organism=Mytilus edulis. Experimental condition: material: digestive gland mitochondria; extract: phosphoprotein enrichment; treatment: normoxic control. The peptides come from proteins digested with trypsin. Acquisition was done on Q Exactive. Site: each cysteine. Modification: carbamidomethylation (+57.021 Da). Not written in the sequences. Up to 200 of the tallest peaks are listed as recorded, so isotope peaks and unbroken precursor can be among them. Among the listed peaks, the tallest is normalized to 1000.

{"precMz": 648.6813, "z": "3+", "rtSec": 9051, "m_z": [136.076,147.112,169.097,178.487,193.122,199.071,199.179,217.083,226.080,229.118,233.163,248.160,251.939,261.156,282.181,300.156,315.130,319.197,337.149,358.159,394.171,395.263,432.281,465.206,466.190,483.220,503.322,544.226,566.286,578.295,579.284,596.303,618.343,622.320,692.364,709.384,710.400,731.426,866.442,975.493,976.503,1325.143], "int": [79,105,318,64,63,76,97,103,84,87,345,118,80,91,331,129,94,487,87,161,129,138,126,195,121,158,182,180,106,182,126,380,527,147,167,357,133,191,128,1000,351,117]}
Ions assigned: y1 +K (147.11); y2 +T (248.16); y3 +A (319.20); y4 +I (432.28); y5 +A (503.32); y6 +D (618.34); y7 +I (731.43); y9 +DE (975.49); b3 +ENA (315.13); b5 +PA (483.22); b6 +I (596.30); b7 +I (709.38); b2-H2O (226.08); b4-H2O (394.17); b5-H2O (465.21); b5-NH3 (466.19); b6-H2O (578.30); b6-NH3 (579.28); b7-NH3 (692.36); internal-AP (169.10); internal-ID (229.12); internal-PAI (282.18); internal-IDA (300.16); internal-IDE (358.16); internal-PAII (395.26); y9 13C (976.50)
Match: ENAPAIIFIDEIDAIATK
Reliability: 0.99
PTMs: none; Chemical formula: C88H142N20O29; Calculated monoisotopic mass: 1943.0252 Da; Error: -1.6 ppm; Intensity explained: 77%; Bonds covered: 12 of 17; Protein match: 26S proteasome regulatory subunit 6B (MEDL_19570, A0A8S3R7C5); Protein positions: 244-261; Organism: Mytilus edulis; Order not fixed by the main ion series: E1-A3, P4-A5, F8-I9, D10-E11